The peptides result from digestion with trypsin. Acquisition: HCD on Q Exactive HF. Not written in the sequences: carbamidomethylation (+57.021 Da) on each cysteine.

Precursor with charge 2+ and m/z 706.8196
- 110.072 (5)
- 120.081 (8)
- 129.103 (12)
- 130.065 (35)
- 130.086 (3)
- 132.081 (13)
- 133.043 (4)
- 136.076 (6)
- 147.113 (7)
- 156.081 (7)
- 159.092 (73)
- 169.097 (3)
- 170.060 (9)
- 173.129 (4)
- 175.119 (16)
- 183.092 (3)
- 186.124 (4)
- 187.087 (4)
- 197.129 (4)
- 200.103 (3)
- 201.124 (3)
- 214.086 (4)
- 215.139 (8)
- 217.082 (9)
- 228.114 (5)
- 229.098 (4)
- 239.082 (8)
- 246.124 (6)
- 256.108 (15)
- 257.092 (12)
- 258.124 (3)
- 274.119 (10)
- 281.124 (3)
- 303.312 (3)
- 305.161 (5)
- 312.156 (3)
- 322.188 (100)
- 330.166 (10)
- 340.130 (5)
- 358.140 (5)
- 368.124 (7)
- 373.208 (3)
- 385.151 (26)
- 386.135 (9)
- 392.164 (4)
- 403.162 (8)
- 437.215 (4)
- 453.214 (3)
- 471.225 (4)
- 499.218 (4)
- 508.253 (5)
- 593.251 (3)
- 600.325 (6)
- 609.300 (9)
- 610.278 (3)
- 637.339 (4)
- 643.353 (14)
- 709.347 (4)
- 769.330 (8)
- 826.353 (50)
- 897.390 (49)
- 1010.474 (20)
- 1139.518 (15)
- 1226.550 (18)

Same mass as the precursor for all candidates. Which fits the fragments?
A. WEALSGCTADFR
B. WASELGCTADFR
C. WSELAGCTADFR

Pick C, WSELAGCTADFR. Matching b and y ions: 8 for A, 9 for B and 13 for C.

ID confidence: near certain, 99%
What each peak is: y2 (322.188), Imm-W (159.092), y7 (826.353), y8 (897.390), b3-H2O (385.151), y9 (1010.474), y11 (1226.550), y1 (175.119), b2-H2O (256.108), y10 (1139.518), b2 (274.119), SEL internal (330.166), SE internal (217.082), y5 (609.300), b3 (403.162), Imm-F (120.081), y6 (769.330), a2 (246.124), y2-NH3 (305.161), y4 (508.253), Imm-C(cam) (133.043), y3 (437.215), SEL-H2O internal (312.156)